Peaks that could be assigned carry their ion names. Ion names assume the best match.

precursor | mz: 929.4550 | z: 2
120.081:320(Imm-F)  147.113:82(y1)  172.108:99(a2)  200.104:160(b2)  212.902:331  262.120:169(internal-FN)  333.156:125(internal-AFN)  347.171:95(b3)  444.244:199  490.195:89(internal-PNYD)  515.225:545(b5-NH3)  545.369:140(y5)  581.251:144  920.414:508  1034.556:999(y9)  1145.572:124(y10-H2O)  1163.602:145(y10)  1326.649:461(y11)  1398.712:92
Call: QAFNAYEPNYDTLALK
Estimated probability: 0.90
Next best: nothing close
Intensity explained: 74%
Bonds covered: 7 of 15
Order taken from the database: Q1-A2, N4-A5, P8-D11, T12-L15

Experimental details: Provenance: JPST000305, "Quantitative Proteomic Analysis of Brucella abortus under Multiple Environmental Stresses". Material from Brucella abortus was analysed. Sample details: strain: 104-M; material: cells. Protein digestion was performed with trypsin. Spectra from Q Exactive.